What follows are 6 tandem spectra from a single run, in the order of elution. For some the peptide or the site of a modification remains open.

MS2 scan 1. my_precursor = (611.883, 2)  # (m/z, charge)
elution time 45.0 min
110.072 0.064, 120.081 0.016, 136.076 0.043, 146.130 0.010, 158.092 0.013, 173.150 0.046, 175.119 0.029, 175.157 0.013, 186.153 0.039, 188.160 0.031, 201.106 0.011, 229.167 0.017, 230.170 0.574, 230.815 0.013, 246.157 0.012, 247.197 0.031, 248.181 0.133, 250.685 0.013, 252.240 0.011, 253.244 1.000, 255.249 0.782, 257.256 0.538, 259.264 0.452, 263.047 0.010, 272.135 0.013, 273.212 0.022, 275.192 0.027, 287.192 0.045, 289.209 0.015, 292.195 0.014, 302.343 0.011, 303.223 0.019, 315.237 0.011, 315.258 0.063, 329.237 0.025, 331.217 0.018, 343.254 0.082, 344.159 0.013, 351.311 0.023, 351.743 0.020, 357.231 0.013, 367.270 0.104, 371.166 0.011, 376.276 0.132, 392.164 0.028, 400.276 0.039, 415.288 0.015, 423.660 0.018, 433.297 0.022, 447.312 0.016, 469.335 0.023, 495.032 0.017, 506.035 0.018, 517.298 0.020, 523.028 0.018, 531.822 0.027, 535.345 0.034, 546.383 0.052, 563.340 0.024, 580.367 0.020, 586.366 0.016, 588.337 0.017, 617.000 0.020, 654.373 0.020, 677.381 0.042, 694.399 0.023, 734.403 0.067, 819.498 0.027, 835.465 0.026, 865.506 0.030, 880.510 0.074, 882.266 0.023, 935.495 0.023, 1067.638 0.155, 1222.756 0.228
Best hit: (+229.16)-LGYNGIK(+229.16), probability 0.90
Fragment ions:
mz,ion
136.076,Y immonium
230.170,tag ion
315.258,a1+
343.254,b1+
376.276,y1+
400.276,b2+
535.345,a3+
546.383,y3+
563.340,b3+
677.381,b4+
734.403,b5+
880.510,y6+
1222.756,precursor+

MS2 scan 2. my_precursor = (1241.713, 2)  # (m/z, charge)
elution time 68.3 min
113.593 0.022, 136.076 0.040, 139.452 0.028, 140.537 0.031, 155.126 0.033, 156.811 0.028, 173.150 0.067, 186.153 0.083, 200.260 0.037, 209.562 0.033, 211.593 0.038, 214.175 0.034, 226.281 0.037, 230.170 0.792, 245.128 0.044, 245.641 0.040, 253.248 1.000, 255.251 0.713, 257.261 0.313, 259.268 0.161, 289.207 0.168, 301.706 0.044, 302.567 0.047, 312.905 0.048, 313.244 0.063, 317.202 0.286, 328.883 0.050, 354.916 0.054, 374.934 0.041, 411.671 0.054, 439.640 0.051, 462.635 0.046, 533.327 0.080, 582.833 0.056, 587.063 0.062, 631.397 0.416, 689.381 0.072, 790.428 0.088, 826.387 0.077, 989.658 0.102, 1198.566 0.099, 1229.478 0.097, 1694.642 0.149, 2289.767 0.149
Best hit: (+229.16)-SPFQEYTDLLAK(+229.16)PTGK(+229.16), probability 0.60
Fragment ions:
mz,ion
136.076,Y immonium
230.170,tag ion
289.207,a1+
317.202,b1+
533.327,a3+
631.397,y4+
689.381,b4+

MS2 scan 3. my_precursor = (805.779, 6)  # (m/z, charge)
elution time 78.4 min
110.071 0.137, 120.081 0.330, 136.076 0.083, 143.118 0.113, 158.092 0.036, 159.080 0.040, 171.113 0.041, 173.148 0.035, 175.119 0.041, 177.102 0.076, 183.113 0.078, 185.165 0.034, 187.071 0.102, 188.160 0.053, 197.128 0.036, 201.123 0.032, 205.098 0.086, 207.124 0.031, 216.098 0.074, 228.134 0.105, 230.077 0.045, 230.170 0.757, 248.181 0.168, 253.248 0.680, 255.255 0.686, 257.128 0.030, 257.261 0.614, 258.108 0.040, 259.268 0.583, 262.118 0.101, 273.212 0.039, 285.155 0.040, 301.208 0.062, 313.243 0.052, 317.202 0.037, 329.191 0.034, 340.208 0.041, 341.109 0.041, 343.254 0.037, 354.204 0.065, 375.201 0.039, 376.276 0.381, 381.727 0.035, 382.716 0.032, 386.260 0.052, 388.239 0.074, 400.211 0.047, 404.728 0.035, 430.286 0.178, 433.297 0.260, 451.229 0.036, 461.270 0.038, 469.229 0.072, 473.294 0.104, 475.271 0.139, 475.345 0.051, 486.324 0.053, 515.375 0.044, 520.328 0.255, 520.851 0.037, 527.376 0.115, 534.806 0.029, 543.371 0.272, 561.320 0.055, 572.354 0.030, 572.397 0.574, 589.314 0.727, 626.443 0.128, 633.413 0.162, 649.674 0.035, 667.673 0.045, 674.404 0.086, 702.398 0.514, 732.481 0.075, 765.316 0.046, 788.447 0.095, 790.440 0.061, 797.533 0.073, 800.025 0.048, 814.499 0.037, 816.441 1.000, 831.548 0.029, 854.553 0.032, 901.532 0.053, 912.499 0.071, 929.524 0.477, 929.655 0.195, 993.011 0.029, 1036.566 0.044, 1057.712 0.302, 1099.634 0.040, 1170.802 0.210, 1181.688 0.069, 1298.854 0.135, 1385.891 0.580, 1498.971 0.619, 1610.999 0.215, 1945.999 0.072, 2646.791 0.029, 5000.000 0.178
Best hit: (+229.16)-ASSNLNLLGFGINAENNQRNFLAGEEDNVISQIQK(+229.16)PVK(+229.16), probability 0.90
Fragment ions:
mz,ion
120.081,F immonium
143.118,LG-CO internal
171.113,LG internal
177.102,GF-CO internal
183.113,IS-H2O internal
187.071,GE internal
197.128,PV internal
201.123,IS internal
205.098,GF internal
216.098,SQ internal
228.134,NL internal
230.077,DN internal
230.170,tag ion
258.108,AGE internal
262.118,NF internal
273.212,a1+
285.155,GIN internal
301.208,b1+
375.201,NFL internal
376.276,y1+
388.239,b2+
475.271,b3+
475.345,y2+
486.324,QK(+229.16) internal
520.851,y5-NH3++
561.320,a4+
572.397,y3+
589.314,b4+
674.404,a5+
702.398,b5+
788.447,a6+
816.441,b6+
901.532,a7+
912.499,b7-NH3+
929.524,b7+
929.655,y4+
1057.712,y5+
1099.634,b9+
1170.802,y6+
1298.854,y7+
1385.891,y8+
1498.971,y9+

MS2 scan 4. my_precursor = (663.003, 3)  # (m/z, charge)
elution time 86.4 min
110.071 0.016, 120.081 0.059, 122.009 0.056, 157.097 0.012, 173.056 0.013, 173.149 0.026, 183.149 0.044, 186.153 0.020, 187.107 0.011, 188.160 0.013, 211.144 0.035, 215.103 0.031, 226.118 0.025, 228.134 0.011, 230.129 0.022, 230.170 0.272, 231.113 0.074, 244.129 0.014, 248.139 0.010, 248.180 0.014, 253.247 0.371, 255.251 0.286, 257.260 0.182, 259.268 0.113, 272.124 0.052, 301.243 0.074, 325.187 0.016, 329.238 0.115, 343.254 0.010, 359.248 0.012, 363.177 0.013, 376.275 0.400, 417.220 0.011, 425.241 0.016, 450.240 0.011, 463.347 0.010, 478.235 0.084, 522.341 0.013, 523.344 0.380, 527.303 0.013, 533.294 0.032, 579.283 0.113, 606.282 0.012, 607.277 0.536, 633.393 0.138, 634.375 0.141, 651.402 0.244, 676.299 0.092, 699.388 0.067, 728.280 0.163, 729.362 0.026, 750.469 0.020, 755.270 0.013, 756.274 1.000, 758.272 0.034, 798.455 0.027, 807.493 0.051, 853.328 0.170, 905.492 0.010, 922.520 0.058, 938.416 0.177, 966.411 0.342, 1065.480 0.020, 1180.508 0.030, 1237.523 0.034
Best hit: [+229.1629]-VC[+45.9877]EC[+45.9877]PLVDGVQFK[+229.1629], probability 0.90
Fragment ions:
mz,ion
120.081,F immonium
157.097,GV internal
173.056,DG internal
183.149,PL-CO internal
187.107,VD-CO internal
211.144,PL internal
215.103,VD internal
228.134,VQ internal
230.170,tag ion
272.124,VDG internal
301.243,a1+
329.238,b1+
359.248,y1-NH3+
376.275,y1+
425.241,PLVD internal
450.240,a2+
478.235,b2+
523.344,y2+
579.283,a3+
607.277,b3+
633.393,y3-H2O+
634.375,y3-NH3+
651.402,y3+
728.280,a4+
750.469,y4+
756.274,b4+
807.493,y5+
853.328,b5+
905.492,y6-NH3+
922.520,y6+
938.416,a6+
966.411,b6+
1065.480,b7+
1180.508,b8+
1237.523,b9+

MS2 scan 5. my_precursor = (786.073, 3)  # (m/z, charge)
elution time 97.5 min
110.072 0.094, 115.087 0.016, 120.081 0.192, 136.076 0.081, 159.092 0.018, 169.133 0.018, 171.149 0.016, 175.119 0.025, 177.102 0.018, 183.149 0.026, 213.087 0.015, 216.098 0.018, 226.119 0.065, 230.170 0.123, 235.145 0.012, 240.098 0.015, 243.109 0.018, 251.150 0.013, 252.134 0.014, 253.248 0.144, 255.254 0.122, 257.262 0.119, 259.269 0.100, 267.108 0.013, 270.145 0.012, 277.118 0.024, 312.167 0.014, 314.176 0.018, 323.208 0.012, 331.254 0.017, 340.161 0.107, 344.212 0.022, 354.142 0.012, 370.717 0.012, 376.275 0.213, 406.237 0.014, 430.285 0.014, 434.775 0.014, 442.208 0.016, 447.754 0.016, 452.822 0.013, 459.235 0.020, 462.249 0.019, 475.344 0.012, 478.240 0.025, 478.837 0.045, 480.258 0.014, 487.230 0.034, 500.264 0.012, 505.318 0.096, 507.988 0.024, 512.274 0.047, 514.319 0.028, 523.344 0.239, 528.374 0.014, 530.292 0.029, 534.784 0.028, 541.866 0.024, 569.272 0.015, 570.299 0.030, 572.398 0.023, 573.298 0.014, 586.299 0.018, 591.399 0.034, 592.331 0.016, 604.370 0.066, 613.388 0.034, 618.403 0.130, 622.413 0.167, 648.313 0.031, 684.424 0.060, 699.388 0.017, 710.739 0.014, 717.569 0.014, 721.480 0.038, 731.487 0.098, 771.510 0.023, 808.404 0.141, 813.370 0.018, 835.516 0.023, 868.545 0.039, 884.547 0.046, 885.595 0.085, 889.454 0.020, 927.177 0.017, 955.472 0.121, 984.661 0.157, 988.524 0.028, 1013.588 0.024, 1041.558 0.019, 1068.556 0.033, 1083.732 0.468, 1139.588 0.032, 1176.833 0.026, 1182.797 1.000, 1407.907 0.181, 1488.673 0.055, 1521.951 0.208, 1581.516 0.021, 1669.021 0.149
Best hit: [+229.1629]-NTFTDFIAC[+45.9877]AEHLIEK[+229.1629], probability 0.90
Fragment ions:
mz,ion
110.072,H immonium
120.081,F immonium
230.170,tag ion
344.212,b1+
376.275,y1+
434.775,y5++
505.318,y2+
592.331,b3+
618.403,y3+
731.487,y4+
808.404,b5+
813.370,b12++
868.545,y5+
955.472,b6+
1068.556,b7+
1139.588,b8+
1488.673,b11+

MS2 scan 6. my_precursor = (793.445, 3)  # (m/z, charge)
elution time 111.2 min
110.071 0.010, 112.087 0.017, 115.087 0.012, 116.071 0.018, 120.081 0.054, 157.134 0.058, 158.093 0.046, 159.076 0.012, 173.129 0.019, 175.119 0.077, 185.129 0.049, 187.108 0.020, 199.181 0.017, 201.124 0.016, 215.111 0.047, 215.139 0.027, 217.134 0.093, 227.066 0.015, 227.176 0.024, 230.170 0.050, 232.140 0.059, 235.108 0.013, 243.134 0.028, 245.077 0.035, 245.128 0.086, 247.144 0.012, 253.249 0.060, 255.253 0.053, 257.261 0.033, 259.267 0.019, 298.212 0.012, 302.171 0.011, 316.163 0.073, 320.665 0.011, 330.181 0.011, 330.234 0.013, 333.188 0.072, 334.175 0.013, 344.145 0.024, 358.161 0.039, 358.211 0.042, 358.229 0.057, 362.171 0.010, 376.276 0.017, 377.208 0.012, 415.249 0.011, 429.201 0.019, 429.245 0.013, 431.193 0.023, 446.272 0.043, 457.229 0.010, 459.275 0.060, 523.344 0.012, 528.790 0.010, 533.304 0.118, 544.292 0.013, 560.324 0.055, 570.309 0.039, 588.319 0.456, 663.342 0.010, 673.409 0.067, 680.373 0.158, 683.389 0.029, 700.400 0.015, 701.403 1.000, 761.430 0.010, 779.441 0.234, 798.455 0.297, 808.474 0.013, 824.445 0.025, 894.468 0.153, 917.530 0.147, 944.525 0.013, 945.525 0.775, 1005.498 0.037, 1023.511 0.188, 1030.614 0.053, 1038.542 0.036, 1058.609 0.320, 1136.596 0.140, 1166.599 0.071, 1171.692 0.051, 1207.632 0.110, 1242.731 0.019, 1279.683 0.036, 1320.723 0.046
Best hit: (+229.16)-QTELPFLLAIEDVFSITGR, probability 0.99
Fragment ions:
mz,ion
112.087,R-NH3 immonium
120.081,F immonium
157.134,LA-CO internal
158.093,y1-NH3+
159.076,TG internal
173.129,SI-CO internal
175.119,y1+
185.129,LA internal
199.181,LL-CO internal
201.124,SI internal
215.111,y2-NH3+
215.139,IT internal
217.134,PF-CO internal
227.066,ED-H2O internal
227.176,LL internal
230.170,tag ion
232.140,y2+
235.108,FS internal
243.134,EL internal
245.077,ED internal
245.128,PF internal
247.144,VF internal
298.212,LLA internal
302.171,SIT internal
316.163,y3-NH3+
330.234,a1+
333.188,y3+
334.175,VFS internal
344.145,EDV internal
358.161,IED internal
358.211,LPF internal
358.229,b1+
362.171,DVF internal
429.201,AIED internal
429.245,y4-NH3+
446.272,y4+
457.229,IEDV internal
459.275,b2+
533.304,y5+
560.324,a3+
570.309,b3-H2O+
588.319,b3+
663.342,y6-NH3+
673.409,a4+
680.373,y6+
683.389,b4-H2O+
701.403,b4+
761.430,y7-H2O+
779.441,y7+
798.455,b5+
894.468,y8+
917.530,a6+
945.525,b6+
1005.498,y9-H2O+
1023.511,y9+
1030.614,a7+
1058.609,b7+
1136.596,y10+
1171.692,b8+
1207.632,y11+
1242.731,b9+
1320.723,y12+

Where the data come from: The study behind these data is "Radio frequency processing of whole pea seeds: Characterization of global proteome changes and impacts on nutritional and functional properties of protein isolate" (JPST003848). The sample was obtained from Lathyrus oleraceus subsp. oleraceus. Recorded for this sample: material: seed protein isolate. Peptides were generated by digestion with trypsin. Spectrometer: Q Exactive.